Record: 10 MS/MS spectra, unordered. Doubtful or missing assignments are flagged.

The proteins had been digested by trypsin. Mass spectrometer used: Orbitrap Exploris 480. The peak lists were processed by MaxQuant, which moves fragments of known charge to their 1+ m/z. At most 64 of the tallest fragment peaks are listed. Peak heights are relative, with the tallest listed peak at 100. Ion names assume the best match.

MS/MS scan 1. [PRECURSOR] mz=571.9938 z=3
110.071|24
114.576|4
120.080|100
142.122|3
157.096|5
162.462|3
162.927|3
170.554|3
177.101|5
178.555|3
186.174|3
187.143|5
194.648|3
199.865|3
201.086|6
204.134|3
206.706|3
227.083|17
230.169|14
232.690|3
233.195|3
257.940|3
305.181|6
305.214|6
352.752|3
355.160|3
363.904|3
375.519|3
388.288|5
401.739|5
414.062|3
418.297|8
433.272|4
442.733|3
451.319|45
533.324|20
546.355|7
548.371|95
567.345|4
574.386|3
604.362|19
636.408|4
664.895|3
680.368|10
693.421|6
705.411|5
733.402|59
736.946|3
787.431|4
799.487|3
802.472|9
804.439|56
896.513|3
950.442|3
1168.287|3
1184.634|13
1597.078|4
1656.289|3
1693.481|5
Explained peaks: 451.32: y1 | 548.37: y2 | 418.30: b1 | 533.32: b2 | 604.36: b3 | 733.40: b4 | 804.44: b5 | 705.41: a4 | 201.09: AE internal | 120.08: immonium F | 305.21: cleaved tag
Possible peptides:
1. [TMTpro]-LDAEAFGASPK[TMTpro] (90%)
Matched intensity: 63%
Measured neutral mass: 1712.960 Da

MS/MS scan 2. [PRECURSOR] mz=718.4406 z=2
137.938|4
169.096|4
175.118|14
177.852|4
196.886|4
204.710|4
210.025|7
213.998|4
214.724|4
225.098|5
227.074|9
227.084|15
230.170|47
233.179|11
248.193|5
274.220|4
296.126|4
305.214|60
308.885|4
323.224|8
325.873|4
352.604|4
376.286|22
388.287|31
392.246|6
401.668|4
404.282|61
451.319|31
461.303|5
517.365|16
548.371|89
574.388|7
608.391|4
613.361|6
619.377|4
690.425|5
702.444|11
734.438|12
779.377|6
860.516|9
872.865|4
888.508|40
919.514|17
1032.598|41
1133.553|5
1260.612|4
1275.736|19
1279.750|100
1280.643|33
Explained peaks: 451.32: y1 | 548.37: y2 | 734.44: y4 | 919.51: y6 | 1032.60: y7 | 404.28: b1 | 517.37: b2 | 574.39: b3 | 702.44: b4 | 888.51: b6 | 376.29: a1 | 860.52: a6 | 305.21: cleaved tag
Possible peptides:
1. [TMTpro]-VLGQGEPK[TMTpro] (85%)
Matched intensity: 51%
Measured neutral mass: 1434.867 Da

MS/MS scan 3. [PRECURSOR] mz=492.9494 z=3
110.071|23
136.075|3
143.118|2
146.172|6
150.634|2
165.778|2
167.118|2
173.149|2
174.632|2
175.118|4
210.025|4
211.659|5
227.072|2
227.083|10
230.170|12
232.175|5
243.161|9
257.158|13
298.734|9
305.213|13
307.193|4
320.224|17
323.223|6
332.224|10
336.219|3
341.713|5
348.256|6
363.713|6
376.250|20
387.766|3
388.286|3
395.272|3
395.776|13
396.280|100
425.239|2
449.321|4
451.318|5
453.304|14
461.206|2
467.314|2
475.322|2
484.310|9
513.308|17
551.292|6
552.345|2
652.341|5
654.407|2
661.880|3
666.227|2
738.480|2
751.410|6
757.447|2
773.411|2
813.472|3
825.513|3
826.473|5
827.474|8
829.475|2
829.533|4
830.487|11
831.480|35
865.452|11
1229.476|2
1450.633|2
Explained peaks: 175.12: y1 | 551.29: y4 | 652.34: y5 | 751.41: y6 | 865.45: y7 | 376.25: b1 | 513.31: b2 | 257.16: b2++ | 363.71: b4++ | 348.26: a1 | 110.07: immonium H | 136.08: immonium Y | 305.21: cleaved tag
Possible peptides:
1. [TMTpro]-AHVNVTVYNR (85%)
Matched intensity: 26%
Measured neutral mass: 1475.826 Da

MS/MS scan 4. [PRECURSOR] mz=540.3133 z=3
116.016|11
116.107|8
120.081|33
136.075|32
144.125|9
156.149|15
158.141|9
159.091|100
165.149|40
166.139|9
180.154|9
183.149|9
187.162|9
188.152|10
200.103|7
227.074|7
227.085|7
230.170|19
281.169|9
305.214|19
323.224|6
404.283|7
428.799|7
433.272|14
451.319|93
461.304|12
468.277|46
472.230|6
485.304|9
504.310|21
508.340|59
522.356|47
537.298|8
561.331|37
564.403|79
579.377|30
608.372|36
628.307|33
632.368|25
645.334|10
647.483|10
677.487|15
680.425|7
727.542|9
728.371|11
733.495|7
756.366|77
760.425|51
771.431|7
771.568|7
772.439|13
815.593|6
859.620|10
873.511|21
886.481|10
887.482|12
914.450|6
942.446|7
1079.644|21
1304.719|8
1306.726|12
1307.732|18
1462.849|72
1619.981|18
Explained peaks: 451.32: y1 | 564.40: y2 | 677.49: y3 | 468.28: b1 | 628.31: b2 | 756.37: b3 | 942.45: b4 | 728.37: a3 | 914.45: a4 | 136.08: immonium Y | 159.09: immonium W | 305.21: cleaved tag
Possible peptides:
1. [TMTpro]-YC[Carbamidomethyl]QWLLK[TMTpro] (90%)
Matched intensity: 37%
Measured neutral mass: 1617.918 Da

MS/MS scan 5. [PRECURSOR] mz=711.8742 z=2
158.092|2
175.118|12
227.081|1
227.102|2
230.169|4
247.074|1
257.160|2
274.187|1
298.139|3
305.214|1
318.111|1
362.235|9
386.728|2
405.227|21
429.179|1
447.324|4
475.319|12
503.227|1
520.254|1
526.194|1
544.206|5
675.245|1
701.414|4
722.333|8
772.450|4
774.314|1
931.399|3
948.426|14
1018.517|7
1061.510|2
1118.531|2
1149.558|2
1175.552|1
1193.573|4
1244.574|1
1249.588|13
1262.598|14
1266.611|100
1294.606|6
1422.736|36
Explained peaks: 175.12: y1 | 274.19: y2 | 405.23: y3 | 520.25: y4 | 722.33: y6 | 948.43: y8 | 1061.51: y9 | 362.24: b1 | 475.32: b2 | 701.41: b4 | 772.45: b5 | 1018.52: b7 | 1149.56: b8 | 158.09: y1-NH3 | 257.16: y2-NH3 | 503.23: y4-NH3 | 931.40: y8-NH3 | 447.32: a2 | 1422.74: p | 298.14: PEA internal | 318.11: AMD internal | 429.18: PEAM internal | 544.21: PEAMD internal | 675.25: PEAMDM internal | 305.21: cleaved tag
Possible peptides:
1. [TMTpro]-GIPEAMDMVR (99%)
Matched intensity: 51%
Measured neutral mass: 1421.734 Da

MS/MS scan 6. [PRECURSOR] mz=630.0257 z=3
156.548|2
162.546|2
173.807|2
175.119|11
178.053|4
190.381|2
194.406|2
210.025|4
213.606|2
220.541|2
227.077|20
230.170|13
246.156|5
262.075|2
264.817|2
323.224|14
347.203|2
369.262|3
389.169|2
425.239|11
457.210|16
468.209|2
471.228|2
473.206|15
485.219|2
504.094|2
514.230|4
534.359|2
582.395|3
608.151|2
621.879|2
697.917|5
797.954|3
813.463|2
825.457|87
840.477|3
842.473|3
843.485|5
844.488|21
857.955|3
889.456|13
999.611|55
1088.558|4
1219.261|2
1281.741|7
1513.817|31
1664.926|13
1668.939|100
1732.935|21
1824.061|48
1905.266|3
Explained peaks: 175.12: y1 | 246.16: y2 | 347.20: y3 | 889.46: y8 | 369.26: b1++ | 999.61: b3 | 1281.74: b6 | 697.92: b7++ | 825.46: y8-CH4SO
Possible peptides:
1. [TMTpro]-K[TMTpro]FDPANLM[Oxidation]TAR (95%)
Matched intensity: 32%
Measured neutral mass: 1887.055 Da

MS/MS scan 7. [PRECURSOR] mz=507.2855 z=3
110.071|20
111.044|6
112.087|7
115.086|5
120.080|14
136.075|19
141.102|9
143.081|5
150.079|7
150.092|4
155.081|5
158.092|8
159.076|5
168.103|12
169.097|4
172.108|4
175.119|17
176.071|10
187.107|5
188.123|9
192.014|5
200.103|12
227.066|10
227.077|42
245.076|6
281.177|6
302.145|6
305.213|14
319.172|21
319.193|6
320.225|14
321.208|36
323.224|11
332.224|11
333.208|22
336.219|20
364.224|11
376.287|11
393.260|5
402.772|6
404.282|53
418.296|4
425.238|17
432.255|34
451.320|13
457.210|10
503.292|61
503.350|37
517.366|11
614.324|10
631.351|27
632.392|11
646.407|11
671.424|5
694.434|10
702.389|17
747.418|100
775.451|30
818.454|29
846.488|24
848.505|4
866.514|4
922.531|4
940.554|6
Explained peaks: 175.12: y1 | 319.17: y3 | 432.26: y4 | 503.29: y5 | 631.35: y6 | 702.39: y7 | 404.28: b1 | 503.35: b2 | 632.39: b3 | 747.42: b4 | 818.45: b5 | 158.09: y1-NH3 | 302.15: y3-NH3 | 614.32: y6-NH3 | 376.29: a1 | 115.09: AA-CO internal | 143.08: AA internal | 172.11: AQ-CO internal | 200.10: AQ internal | 227.07: ED-H2O internal | 245.08: ED internal | 112.09: immonium R-NH3 | 305.21: cleaved tag
Possible peptides:
1. [TMTpro]-VVEDAAQAIGSR (99%)
Matched intensity: 51%
Measured neutral mass: 1518.835 Da

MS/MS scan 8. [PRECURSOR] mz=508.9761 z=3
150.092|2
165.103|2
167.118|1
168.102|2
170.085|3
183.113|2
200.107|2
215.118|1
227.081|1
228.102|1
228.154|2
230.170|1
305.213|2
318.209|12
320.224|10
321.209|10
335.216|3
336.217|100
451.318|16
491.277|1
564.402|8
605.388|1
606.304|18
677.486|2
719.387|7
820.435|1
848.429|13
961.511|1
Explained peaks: 451.32: y1 | 564.40: y2 | 677.49: y3 | 491.28: b2 | 606.30: b3 | 719.39: b4 | 848.43: b5 | 961.51: b6 | 820.44: a5 | 305.21: cleaved tag
Possible peptides:
1. [TMTpro]-GEDIELLK[TMTpro] (98%)
Matched intensity: 31%
Measured neutral mass: 1523.906 Da

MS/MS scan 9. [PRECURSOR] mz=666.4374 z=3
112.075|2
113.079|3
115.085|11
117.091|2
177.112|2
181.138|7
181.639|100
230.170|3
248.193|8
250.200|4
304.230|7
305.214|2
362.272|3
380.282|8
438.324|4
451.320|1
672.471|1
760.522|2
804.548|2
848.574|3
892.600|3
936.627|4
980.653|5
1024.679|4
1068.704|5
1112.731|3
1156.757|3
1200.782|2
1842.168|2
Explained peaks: 451.32: y1 | 305.21: cleaved tag
Possible peptides:
1. [TMTpro]-LK[TMTpro]AVLNDIAK[TMTpro] (55%)
Measured neutral mass: 1996.290 Da

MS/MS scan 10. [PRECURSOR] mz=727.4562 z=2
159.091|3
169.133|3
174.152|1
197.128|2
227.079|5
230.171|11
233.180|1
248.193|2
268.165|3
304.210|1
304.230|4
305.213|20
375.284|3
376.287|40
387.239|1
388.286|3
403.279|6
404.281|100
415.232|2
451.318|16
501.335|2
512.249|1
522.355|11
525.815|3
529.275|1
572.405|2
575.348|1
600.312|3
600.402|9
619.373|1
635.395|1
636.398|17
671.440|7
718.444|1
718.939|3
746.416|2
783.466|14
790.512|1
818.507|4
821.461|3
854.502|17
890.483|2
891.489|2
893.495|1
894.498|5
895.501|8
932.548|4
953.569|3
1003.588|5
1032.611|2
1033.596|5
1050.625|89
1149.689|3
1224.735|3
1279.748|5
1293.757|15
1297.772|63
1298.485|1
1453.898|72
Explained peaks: 451.32: y1 | 522.36: y2 | 636.40: y3 | 783.47: y4 | 854.50: y5 | 953.57: y6 | 1050.63: y7 | 525.82: y7++ | 404.28: b1 | 501.34: b2 | 600.40: b3 | 671.44: b4 | 818.51: b5 | 932.55: b6 | 1003.59: b7 | 619.37: y3-NH3 | 1033.60: y7-NH3 | 376.29: a1 | 572.41: a3 | 790.51: a5 | 718.44: p-H2O++ | 718.94: p-NH3++ | 1453.90: p | 169.13: PV-CO internal | 197.13: PV internal | 268.17: PVA internal | 415.23: PVAF internal | 529.28: PVAFN internal | 600.31: PVAFNA internal | 305.21: cleaved tag
Possible peptides:
1. [TMTpro]-VPVAFNAK[TMTpro] (99%)
Matched intensity: 74%
Measured neutral mass: 1452.898 Da